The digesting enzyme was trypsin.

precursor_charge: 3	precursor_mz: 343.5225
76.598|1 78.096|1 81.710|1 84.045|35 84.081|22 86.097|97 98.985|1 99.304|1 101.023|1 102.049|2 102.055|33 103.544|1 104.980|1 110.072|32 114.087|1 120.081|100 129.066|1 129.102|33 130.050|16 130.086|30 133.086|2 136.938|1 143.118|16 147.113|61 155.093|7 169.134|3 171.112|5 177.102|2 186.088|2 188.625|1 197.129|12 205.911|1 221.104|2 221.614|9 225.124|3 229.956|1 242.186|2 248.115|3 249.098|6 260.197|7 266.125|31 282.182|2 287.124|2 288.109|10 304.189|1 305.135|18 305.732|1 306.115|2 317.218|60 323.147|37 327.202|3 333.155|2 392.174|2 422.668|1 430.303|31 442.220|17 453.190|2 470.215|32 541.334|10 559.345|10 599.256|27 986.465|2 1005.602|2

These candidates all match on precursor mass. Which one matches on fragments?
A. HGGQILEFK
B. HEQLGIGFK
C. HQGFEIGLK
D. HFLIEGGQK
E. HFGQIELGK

Option: C; peptide: HQGFEIGLK. Matched b and y ions stand at 1 for A, 1 for B, 9 for C, 1 for D and 4 for E.

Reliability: 0.99
Peak annotations: 84.045 -> Imm-E-H2O, 84.081 -> Imm-K-NH3, 86.097 -> Imm-L/I, 102.055 -> Imm-E, 110.072 -> Imm-H, 120.081 -> Imm-F, 129.102 -> y1-H2O, 130.086 -> y1-NH3, 143.118 -> IG-CO internal, 147.113 -> y1, 171.112 -> IG internal, 186.088 -> QG internal, 242.186 -> y2-H2O, 248.115 -> b2-H2O, 249.098 -> b2-NH3, 260.197 -> y2, 266.125 -> b2, 305.135 -> b3-H2O, 317.218 -> y3, 323.147 -> b3, 333.155 -> QGF internal, 430.303 -> y4, 442.220 -> a4, 453.190 -> b4-NH3, 470.215 -> b4, 541.334 -> y5-H2O, 559.345 -> y5, 599.256 -> b5